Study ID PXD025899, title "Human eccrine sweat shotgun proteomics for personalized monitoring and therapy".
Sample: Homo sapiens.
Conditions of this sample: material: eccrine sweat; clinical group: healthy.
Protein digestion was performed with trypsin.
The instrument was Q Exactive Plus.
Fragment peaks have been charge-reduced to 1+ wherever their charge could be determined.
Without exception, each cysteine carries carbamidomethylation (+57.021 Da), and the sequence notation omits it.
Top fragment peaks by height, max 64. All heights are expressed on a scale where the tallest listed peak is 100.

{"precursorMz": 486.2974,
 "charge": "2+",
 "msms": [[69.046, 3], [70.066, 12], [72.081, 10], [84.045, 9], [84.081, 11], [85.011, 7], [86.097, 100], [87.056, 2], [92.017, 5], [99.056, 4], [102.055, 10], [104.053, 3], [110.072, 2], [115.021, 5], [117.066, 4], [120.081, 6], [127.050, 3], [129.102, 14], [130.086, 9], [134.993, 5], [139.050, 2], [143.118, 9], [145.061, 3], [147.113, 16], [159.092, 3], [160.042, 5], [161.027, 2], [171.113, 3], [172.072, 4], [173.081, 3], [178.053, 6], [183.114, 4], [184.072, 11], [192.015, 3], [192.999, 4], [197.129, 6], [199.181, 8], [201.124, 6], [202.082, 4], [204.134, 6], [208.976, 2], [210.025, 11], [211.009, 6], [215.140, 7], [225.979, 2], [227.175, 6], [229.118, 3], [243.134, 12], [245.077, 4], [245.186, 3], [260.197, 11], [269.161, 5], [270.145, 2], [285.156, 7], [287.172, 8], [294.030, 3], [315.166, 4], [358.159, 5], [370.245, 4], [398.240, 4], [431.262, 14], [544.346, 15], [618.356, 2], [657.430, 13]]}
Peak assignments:
147.113 → y1
260.197 → y2
431.262 → y4
544.346 → y5
657.430 → y6
145.061 → b2
202.082 → b3
315.166 → b4
129.102 → y1-H2O
130.086 → y1-NH3
127.050 → b2-H2O
184.072 → b3-H2O
117.066 → a2
287.172 → a4
143.118 → internal GL-CO
171.113 → internal GL
172.072 → internal GN
199.181 → internal LL-CO
227.175 → internal LL
285.156 → internal LGN
398.240 → internal LLGN
84.081 → imm K-NH3
86.097 → imm L/I
87.056 → imm N
Candidates:
* GSGLLLGNLK | 99%
PTMs: none; Chemical formula: C43H78N12O13; Monoisotopic mass: 970.5811 Da; Precursor mass error: -0.9 ppm; Share of listed intensity explained: 58%; Cleavages seen: 7 of 9; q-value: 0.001; Organism: Homo sapiens; Precursor neutral mass: 970.580 Da; Cleavage: one end was not made by the enzyme; Order taken from the database: G1-S2, G7-N8